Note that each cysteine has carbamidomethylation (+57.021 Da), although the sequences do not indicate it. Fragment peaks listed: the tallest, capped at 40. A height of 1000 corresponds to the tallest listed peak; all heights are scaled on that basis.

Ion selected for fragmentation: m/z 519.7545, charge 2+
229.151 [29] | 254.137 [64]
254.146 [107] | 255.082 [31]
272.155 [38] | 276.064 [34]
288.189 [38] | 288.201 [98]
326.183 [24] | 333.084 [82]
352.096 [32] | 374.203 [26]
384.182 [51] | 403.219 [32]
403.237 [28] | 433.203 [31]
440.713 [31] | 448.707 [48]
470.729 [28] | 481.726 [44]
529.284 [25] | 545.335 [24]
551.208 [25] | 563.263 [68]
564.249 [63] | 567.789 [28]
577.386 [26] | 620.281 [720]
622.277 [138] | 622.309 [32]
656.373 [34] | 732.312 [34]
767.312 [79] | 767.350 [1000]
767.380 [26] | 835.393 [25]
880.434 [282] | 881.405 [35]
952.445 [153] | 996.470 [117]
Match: ASLFGCDLR
Probability correct: 99%
Modified residues: only the fixed ones | Chemical formula: C44H71N13O14S | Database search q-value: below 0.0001 | Protein match: Pentapeptide repeat protein (CCNA_02342, A0A0H3CBU5) | Residues: 78-86 | Taxon: Caulobacter vibrioides | Precursor neutral mass: 1037.494 Da | Order not fixed by the main ion series: A1-S2, L8-R9
Fragment matches: 767.350 is y6, 620.281 is y5, 880.434 is y7, 254.146 is b3-H2O, 288.201 is y2, 333.084 is internal-GCD, 563.263 is y4, 384.182 is y6++, 272.155 is b3, 276.064 is internal-CD, 440.713 is y7++, 403.237 is y3

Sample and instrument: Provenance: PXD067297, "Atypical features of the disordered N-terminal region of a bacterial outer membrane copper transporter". This one is from Caulobacter vibrioides NA1000. Experimental condition: strain: NA1000; medium: PYE. The peptides come from proteins digested with trypsin. Measurements were performed with timsTOF Pro as the instrument.